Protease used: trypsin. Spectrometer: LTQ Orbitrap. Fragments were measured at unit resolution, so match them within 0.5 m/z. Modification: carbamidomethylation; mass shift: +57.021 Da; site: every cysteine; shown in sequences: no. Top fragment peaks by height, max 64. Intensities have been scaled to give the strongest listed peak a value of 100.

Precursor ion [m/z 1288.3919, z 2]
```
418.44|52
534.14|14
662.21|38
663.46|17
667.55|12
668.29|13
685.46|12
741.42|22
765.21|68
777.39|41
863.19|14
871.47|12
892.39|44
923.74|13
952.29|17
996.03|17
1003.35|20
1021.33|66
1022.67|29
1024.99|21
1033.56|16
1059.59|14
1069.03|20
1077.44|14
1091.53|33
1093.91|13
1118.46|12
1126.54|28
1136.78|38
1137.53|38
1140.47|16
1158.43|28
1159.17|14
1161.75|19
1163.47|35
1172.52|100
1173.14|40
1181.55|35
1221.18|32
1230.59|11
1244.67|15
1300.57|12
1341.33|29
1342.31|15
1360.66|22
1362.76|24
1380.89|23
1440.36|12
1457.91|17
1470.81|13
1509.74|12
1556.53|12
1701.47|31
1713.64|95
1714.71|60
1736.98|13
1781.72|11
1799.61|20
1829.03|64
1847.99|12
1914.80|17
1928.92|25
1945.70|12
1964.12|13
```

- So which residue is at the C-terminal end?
  That is arginine (R).

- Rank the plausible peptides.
  GGLS(ph)GS(ph)EDGM(ox)EEDDEDDEDEGGR - 99%

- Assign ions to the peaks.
  1713.64 is y15, 765.21 is b8-H3PO4, 1021.33 is y9, 1714.71 is y15 isotope, 418.44 is y4, 892.39 is y8, 777.39 is y7, 662.21 is y6, 1091.53 is y19 2+, 1701.47 is b16-H3PO4, 1003.35 is y9-H2O, 1799.61 is b16, 1914.80 is b17, 863.19 is b8, 1945.70 is b18-H3PO4, 1509.74 is y13, 1118.46 is y10-H2O, 1440.36 is b13

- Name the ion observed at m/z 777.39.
  Identity of m/z 777.39: y7 - the last 7 residues (DEDEGGR), charge 1+.